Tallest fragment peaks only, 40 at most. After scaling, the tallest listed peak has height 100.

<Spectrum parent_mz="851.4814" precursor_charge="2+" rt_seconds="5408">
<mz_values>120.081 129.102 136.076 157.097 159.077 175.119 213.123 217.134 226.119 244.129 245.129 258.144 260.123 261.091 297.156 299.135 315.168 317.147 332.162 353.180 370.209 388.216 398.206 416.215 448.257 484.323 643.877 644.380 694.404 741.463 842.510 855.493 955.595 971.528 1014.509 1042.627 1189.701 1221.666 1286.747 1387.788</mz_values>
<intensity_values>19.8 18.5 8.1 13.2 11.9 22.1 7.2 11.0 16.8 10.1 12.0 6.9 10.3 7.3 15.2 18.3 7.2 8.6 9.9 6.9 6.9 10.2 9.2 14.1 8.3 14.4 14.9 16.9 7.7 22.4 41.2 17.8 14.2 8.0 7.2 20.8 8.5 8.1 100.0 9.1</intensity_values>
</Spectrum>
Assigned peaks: 1286.747 [y12] | 842.510 [y8] | 741.463 [y7] | 175.119 [y1] | 1042.627 [y10] | 120.081 [immonium F] | 129.102 [a2] | 644.380 [y12++ 13C] | 226.119 [b3-H2O] | 297.156 [b4-H2O] | 643.877 [y12++] | 484.323 [y4] | 955.595 [y9] | 416.215 [b5] | 157.097 [b2] | 245.129 [internal PF] | 159.077 [internal SA] | 217.134 [internal PF-CO] | 260.123 [internal SAT] | 244.129 [b3] | 332.162 [internal PFS] | 398.206 [b5-H2O] | 1387.788 [y13] | 1189.701 [y11] | 694.404 [y13++] | 315.168 [b4] | 258.144 [internal VSA]
Rank 1: GVSATPFSLTGSLPLVR
Posterior probability: 0.99
Other possibilities: none close
PTMs: none
Elemental formula: C77H128N20O23
Theoretical neutral mass: 1700.9461 Da
Explained intensity: 80%
Backbone bonds with an ion: 11 of 16
Protein match: Peptidase homolog, M20 family (MXAN_0255, Q1DFN7)
Protein positions: 369-385
Organism: Myxococcus xanthus
Observed mass: 1700.948 Da

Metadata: Sample origin: Myxococcus xanthus DK 1622. Sample conditions: strain: DK1622 derivative. For digestion, trypsin was used. Run on Q Exactive.